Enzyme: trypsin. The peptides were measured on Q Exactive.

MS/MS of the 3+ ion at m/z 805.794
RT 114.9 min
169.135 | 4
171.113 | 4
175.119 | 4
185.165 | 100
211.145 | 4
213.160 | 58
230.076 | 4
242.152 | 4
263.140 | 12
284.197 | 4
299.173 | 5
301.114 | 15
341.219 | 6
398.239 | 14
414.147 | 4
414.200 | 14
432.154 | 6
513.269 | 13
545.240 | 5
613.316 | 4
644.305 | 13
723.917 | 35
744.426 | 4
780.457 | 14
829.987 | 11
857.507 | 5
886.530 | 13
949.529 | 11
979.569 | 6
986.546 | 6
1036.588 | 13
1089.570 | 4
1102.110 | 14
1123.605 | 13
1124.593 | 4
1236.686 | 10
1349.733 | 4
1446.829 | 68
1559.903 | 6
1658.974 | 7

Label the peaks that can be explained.
744.426 is y6 | 857.507 is y7 | 986.546 is y8 | 1123.605 is y9 | 1236.686 is y10 | 1446.829 is y12 | 723.917 is y12(2+) | 1559.903 is y13 | 780.457 is y13(2+) | 1658.974 is y14 | 829.987 is y14(2+) | 886.530 is y15(2+) | 1036.588 is y19(2+) | 1102.110 is y20(2+) | 213.160 is b2 | 644.305 is b7 | 185.165 is a2 | 211.145 is internal-IP | 230.076 is internal-DGG | 242.152 is internal-GAI | 284.197 is internal-AIV | 299.173 is internal-GGAI | 301.114 is internal-DGGA | 341.219 is internal-GAIV

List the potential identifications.
#1 VIMDGGAIVIPLLHEIRPVNMK [99%]

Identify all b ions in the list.
b2 and b7.

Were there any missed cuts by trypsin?
It has none.

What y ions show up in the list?
y6, y7, y8, y9, y10, y12, y13, y14, y15, y19 and y20.

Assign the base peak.
The annotation at m/z 185.165 is a2, which stands for the first 2 residues (VI), charge 1+, minus CO.